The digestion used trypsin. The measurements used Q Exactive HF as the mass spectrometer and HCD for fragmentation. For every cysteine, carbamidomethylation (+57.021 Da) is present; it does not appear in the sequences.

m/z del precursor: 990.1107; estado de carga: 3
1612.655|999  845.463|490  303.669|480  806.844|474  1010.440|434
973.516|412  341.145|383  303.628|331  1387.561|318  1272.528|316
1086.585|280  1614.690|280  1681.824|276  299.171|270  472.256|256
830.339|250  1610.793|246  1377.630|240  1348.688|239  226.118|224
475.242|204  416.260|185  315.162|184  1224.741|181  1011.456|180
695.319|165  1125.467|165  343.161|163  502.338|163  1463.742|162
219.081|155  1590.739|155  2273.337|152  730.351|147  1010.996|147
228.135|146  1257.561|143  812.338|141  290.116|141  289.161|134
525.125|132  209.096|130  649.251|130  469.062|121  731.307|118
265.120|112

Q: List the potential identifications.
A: {"AM(+15.99)AETFYLSNIVPQDFDNNSGYWNR": "99%"}

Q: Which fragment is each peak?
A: 219.081: b2; 226.118: b3-64; 289.161: y2; 290.116: b3; 341.145: internal PQD; 475.242: y3; 695.319: y5; 806.844: y13^2; 812.338: b7-18; 830.339: b7; 1010.440: y8; 1125.467: y9; 1257.561: b11; 1272.528: y10; 1387.561: y11; 1612.655: y13